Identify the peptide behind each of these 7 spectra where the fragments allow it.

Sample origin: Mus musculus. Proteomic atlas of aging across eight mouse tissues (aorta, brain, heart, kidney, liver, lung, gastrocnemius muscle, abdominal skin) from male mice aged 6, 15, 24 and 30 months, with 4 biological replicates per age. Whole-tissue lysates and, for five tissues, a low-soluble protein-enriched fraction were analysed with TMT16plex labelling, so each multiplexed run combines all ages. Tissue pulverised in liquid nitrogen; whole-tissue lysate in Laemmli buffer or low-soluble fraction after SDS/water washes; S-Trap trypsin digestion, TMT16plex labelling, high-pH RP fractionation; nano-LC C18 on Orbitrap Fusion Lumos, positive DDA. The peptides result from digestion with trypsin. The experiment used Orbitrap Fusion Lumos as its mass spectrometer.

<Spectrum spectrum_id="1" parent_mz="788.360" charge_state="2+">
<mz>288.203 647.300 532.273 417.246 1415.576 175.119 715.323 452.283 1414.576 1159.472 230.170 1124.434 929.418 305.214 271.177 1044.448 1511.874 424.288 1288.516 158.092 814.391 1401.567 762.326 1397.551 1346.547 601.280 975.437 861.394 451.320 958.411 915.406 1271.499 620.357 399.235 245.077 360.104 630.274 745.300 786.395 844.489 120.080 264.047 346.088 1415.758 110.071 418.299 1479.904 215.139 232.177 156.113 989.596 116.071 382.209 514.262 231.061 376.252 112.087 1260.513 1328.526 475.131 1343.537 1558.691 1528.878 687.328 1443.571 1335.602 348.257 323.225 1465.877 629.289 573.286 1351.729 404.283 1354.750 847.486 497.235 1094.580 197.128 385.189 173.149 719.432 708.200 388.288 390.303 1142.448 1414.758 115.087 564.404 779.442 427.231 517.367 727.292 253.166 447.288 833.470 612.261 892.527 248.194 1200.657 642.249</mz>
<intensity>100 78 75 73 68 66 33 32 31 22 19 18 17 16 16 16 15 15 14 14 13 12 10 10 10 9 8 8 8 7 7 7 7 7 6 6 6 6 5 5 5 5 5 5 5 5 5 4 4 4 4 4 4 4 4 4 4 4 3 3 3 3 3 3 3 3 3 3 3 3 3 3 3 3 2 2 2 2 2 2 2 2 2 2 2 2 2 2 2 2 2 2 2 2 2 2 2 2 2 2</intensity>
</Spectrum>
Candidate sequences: {"[+304.2071]-FC[+45.9877]NVDDDELR": "very likely"}
Species: Mus musculus
Fragment ions:
- 112.087: Imm-R-NH3
- 120.080: Imm-F
- 158.092: y1-NH3
- 175.119: y1
- 231.061: DD internal
- 245.077: DE internal
- 264.047: C[+45.9877]N internal
- 271.177: y2-NH3
- 288.203: y2
- 305.214: tag ion
- 346.088: DDD internal
- 360.104: DDE internal
- 399.235: y3-H2O
- 417.246: y3
- 424.288: a1
- 452.283: b1
- 475.131: DDDE internal
- 514.262: y4-H2O
- 532.273: y4
- 573.286: a2
- 601.280: b2
- 629.289: y5-H2O
- 630.274: y5-NH3
- 647.300: y5
- 687.328: a3
- 715.323: b3
- 745.300: y6-NH3
- 762.326: y6
- 786.395: a4
- 814.391: b4
- 861.394: y7
- 929.418: b5
- 958.411: y8-NH3
- 975.437: y8
- 1044.448: b6
- 1124.434: y9
- 1142.448: b7-NH3
- 1159.472: b7
- 1260.513: a8
- 1271.499: b8-NH3
- 1288.516: b8

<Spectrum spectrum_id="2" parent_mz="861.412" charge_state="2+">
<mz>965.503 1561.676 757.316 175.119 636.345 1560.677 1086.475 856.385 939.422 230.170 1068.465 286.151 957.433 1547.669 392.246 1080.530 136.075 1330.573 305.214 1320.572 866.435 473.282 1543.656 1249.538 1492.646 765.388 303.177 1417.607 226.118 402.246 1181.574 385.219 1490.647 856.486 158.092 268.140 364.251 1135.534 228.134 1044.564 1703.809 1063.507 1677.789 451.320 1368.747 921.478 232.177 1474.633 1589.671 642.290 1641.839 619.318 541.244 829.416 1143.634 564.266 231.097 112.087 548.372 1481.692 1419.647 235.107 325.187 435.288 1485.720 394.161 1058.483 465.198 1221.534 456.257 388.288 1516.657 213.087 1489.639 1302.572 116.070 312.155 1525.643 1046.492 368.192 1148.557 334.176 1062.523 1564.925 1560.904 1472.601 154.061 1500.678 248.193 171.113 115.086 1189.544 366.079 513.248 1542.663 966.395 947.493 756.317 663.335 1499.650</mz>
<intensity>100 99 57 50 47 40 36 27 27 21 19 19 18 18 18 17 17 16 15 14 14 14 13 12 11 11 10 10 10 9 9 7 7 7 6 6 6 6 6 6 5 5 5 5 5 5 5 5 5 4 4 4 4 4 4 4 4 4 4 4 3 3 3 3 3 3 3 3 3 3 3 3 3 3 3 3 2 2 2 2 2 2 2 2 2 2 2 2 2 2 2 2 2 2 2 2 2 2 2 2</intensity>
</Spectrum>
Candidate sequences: {"[+304.2071]-SC[+45.9877]TDVTEYAVQR": "very likely"}
Species: Mus musculus
Fragment ions:
- 112.087: Imm-R-NH3
- 136.075: Imm-Y
- 158.092: y1-NH3
- 171.113: AV internal
- 175.119: y1
- 213.087: TE-H2O internal
- 228.134: VQ internal
- 231.097: TE internal
- 235.107: YA internal
- 286.151: y2-NH3
- 303.177: y2
- 305.214: tag ion
- 334.176: YAV internal
- 364.251: a1
- 366.079: C[+45.9877]TD internal
- 385.219: y3-NH3
- 392.246: b1
- 394.161: TEY internal
- 402.246: y3
- 456.257: y4-NH3
- 465.198: TEYA internal
- 473.282: y4
- 513.248: a2
- 541.244: b2
- 619.318: y5-NH3
- 636.345: y5
- 642.290: b3
- 757.316: b4
- 765.388: y6
- 856.385: b5
- 866.435: y7
- 939.422: b6-H2O
- 947.493: y8-H2O
- 957.433: b6
- 965.503: y8
- 1058.483: a7
- 1062.523: y9-H2O
- 1063.507: y9-NH3
- 1068.465: b7-H2O
- 1080.530: y9
- 1086.475: b7
- 1181.574: y10
- 1249.538: b8
- 1302.572: b9-H2O
- 1320.572: b9
- 1330.573: y11
- 1419.647: b10

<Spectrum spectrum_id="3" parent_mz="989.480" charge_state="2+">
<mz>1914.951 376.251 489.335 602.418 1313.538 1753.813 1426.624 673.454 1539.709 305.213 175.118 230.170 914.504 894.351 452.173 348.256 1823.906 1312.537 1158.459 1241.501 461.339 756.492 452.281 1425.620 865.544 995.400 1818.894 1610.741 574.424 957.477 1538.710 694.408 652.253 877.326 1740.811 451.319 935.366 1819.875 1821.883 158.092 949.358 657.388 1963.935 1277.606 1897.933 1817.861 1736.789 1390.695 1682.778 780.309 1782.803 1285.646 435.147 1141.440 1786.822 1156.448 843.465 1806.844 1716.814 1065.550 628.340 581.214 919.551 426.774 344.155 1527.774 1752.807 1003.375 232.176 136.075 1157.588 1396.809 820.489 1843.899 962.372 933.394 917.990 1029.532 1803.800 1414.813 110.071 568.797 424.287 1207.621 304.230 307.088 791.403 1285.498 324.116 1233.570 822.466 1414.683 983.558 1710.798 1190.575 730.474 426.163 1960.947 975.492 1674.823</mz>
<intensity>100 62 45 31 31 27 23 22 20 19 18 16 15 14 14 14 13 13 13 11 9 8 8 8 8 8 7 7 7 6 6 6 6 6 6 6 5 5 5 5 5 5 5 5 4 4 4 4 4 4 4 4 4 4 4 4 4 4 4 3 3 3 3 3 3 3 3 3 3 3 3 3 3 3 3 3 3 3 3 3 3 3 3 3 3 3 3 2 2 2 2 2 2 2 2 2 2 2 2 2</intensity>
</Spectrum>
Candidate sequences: {"[+304.2071]-ALLAM[+15.9949]YTNQAEQC[+45.9877]R": "very likely"}
Species: Mus musculus
Fragment ions:
- 136.075: Imm-Y
- 158.092: y1-NH3
- 175.118: y1
- 305.213: tag ion
- 307.088: y2-NH3
- 324.116: y2
- 344.155: TNQ internal
- 348.256: a1
- 376.251: b1
- 435.147: y3-NH3
- 452.173: y3
- 461.339: a2
- 489.335: b2
- 574.424: a3
- 581.214: y4
- 602.418: b3
- 652.253: y5
- 673.454: b4
- 756.492: b5-CH4SO
- 780.309: y6
- 820.489: b5
- 877.326: y7-NH3
- 894.351: y7
- 919.551: b6-CH4SO
- 957.477: parent-CH4SO²⁺
- 983.558: b6
- 995.400: y8
- 1141.440: y9-NH3
- 1158.459: y9
- 1241.501: y10-CH4SO
- 1312.537: y11-CH4SO
- 1425.620: y12-CH4SO
- 1538.710: y13-CH4SO
- 1786.822: b13-NH3

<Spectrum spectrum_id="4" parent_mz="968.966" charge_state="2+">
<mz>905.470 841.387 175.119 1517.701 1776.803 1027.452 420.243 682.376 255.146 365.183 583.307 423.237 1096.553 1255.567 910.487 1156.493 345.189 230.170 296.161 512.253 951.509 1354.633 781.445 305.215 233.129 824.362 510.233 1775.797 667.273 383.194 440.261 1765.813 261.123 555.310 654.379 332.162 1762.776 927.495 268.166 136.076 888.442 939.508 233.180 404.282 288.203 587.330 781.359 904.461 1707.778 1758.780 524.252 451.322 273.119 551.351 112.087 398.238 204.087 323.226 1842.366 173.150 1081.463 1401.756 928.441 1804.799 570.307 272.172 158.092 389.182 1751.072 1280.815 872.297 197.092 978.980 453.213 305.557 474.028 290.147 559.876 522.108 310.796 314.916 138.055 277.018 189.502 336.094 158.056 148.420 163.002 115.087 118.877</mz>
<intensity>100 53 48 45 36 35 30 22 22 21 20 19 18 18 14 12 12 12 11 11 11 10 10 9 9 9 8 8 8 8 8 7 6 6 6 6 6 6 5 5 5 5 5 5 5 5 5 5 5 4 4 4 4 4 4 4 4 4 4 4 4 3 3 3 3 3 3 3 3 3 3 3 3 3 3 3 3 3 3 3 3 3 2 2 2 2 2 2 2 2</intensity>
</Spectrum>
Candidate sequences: {"[TMTpro]-DYVVEGEPYAGYDR": "near certain"}
Species: Mus musculus
Fragment ions:
- 112.087: Imm-R-NH3
- 136.076: Imm-Y
- 158.092: y1-NH3
- 175.119: y1
- 233.129: PY-CO internal
- 261.123: PY internal
- 273.119: y2-NH3
- 290.147: y2
- 305.215: tag ion
- 332.162: PYA internal
- 389.182: PYAG internal
- 420.243: b1
- 453.213: y3
- 510.233: y4
- 555.310: a2
- 583.307: b2
- 654.379: a3
- 667.273: PYAGYD internal
- 682.376: b3
- 781.445: b4
- 824.362: y7-NH3
- 841.387: y7
- 910.487: b5
- 1027.452: y9
- 1096.553: b7
- 1156.493: y10
- 1255.567: y11
- 1354.633: y12
- 1517.701: y13

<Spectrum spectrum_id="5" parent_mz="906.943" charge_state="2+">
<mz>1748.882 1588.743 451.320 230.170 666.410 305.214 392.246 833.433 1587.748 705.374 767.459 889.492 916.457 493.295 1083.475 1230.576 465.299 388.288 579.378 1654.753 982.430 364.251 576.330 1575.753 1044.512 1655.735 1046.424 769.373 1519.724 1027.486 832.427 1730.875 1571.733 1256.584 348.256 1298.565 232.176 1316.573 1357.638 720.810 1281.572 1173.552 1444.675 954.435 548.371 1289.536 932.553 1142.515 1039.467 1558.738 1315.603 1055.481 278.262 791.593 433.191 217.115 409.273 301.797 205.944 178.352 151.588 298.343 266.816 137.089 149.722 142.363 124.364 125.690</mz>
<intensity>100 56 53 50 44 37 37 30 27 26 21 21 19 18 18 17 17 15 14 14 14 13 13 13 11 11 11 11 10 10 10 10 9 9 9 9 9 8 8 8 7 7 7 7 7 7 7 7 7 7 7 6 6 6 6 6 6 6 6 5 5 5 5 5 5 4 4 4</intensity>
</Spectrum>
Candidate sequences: {"[+304.2071]-STM[+15.9949]EQC[+45.9877]TSQK[+304.2071]": "very likely"}
Species: Mus musculus
Fragment ions:
- 305.214: tag ion
- 364.251: a1
- 392.246: b1
- 451.320: y1
- 465.299: a2
- 493.295: b2
- 576.330: b3-CH4SO
- 579.378: y2
- 666.410: y3
- 705.374: b4-CH4SO
- 767.459: y4
- 769.373: b4
- 833.433: b5-CH4SO
- 916.457: y5
- 982.430: b6-CH4SO
- 1027.486: y6-NH3
- 1044.512: y6
- 1046.424: b6
- 1083.475: b7-CH4SO
- 1173.552: y7
- 1298.565: b9-CH4SO
- 1357.638: y9-CH4SO

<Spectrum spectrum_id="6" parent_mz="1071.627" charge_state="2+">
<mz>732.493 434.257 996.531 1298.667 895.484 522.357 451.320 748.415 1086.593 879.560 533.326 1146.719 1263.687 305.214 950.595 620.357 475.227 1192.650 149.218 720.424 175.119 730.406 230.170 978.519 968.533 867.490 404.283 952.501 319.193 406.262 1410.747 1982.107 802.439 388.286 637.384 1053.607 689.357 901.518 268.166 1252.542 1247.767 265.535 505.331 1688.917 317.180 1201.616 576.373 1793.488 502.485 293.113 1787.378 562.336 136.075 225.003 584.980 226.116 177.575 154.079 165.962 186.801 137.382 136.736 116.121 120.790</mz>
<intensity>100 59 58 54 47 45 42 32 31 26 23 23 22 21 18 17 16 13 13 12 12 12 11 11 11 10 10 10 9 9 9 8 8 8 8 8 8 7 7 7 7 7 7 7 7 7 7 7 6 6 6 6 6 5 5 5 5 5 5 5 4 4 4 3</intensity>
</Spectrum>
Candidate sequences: {"[TMTpro]-EVSQFTPVAFPIAK[TMTpro]": "near certain"}
Species: Mus musculus
Fragment ions:
- 268.166: PVA internal
- 305.214: tag ion
- 406.262: a1
- 434.257: b1
- 451.320: y1
- 505.331: a2
- 522.357: y2
- 533.326: b2
- 620.357: b3
- 720.424: a4
- 730.406: b4-H2O
- 732.493: y4
- 748.415: b4
- 867.490: a5
- 879.560: y5
- 895.484: b5
- 950.595: y6
- 968.533: a6
- 978.519: b6-H2O
- 996.531: b6
- 1146.719: y8
- 1192.650: b8
- 1247.767: y9
- 1263.687: b9
- 1410.747: b10

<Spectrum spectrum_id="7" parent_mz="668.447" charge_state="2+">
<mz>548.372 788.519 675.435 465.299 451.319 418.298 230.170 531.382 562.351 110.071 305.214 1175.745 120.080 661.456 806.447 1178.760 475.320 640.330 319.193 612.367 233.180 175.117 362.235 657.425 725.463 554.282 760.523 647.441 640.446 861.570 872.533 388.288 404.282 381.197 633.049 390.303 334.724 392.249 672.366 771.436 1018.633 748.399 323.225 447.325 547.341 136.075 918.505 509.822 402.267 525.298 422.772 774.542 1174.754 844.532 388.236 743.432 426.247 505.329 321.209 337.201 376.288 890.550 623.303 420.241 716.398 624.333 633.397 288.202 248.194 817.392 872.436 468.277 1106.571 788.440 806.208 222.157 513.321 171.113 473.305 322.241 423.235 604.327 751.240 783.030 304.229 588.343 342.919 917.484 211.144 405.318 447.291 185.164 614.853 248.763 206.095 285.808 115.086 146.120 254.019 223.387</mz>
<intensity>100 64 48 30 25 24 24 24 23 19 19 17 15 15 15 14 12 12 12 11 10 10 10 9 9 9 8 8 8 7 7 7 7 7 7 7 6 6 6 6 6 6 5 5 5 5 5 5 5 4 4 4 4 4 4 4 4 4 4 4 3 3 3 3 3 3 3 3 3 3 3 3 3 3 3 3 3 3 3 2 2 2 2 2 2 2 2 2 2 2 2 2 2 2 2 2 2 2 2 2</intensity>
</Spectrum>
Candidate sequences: {"[TMTpro]-GLSLLPK[TMTpro]": "likely", "[TMTpro]-GISLLPK[TMTpro]": "long shot", "[TMTpro]-GISLIPK[TMTpro]": "long shot"}
I/L variants: identical fragment masses.
Fragment ions (best match):
- 305.214: tag ion
- 362.235: b1
- 422.772: y5-NH3²⁺
- 447.325: a2
- 451.319: y1
- 475.320: b2
- 548.372: y2
- 562.351: b3
- 647.441: a4
- 657.425: b4-H2O
- 661.456: y3
- 675.435: b4
- 760.523: a5
- 774.542: y4
- 788.519: b5
- 861.570: y5